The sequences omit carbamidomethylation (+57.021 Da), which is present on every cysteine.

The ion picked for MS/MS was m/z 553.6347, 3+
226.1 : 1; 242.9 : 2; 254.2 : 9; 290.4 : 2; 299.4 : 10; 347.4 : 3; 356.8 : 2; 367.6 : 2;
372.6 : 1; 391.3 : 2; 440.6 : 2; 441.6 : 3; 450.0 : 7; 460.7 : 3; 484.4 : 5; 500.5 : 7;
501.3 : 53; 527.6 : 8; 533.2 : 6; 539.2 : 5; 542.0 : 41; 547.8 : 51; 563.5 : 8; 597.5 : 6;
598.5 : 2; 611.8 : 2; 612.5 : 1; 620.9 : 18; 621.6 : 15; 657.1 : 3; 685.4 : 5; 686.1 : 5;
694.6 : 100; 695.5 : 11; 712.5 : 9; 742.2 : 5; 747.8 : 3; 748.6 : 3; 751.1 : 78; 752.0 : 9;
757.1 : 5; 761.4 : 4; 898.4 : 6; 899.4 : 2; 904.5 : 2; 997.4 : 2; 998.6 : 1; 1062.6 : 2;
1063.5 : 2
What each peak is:
347.4	y3
484.4	y4
597.5	y5
299.4	y5^2+
712.5	y6
898.4	y7
450.0	y7^2+
563.5	y9^2+
620.9	y10^2+
694.6	y11^2+
751.1	y12^2+
501.3	y12^3+
761.4	b7
1062.6	b9
657.1	b11^2+
757.1	b13^2+
742.2	y12-H2O^2+
254.2	b3-H2O
391.3	a4
547.8	precursor-H2O^3+
598.5	y5 13C
899.4	y7 13C
Proposed peptides: {"GTLFDKVWDLHTVK": 0.99}
Mods: none
Molecular formula: C78H119N19O21
Calculated monoisotopic mass: 1657.8828 Da
Precursor error: -0.3 ppm
Share of listed intensity explained: 72%
Backbone bonds with an ion: 10 of 13
From protein: 3-isopropylmalate dehydratase large subunit (leuC, B1XLQ6)
Residues: 4-17
Precursor neutral mass: 1657.882 Da

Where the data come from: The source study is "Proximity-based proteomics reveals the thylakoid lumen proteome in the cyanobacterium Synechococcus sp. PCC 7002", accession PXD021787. Organisms in this study: Synechococcus sp. and Picosynechococcus sp. PCC 7002. APEX2 proximity labelling was used to map the thylakoid lumen proteome of the cyanobacterium Synechococcus sp. PCC 7002. Biotinylated proteins from cells expressing lumen-targeted PsbU-APEX2 were compared with those from cells expressing cytoplasmic GFP-APEX2 (two independent samples each) by label-free proteomics. The sample: strain: PCC 7002; material: cells; medium: A+ medium, 37 °C, continuous light; treatment: biotin-phenol 2.5 mM 30 min then H2O2 10 mM 1 min (APEX2 labelling); extract: streptavidin enrichment of biotinylated proteins, on-bead trypsin digest. Protein cleavage by trypsin. MS/MS acquired on Q Exactive HF-X. Low-resolution MS/MS; allow 0.5 m/z on fragment masses.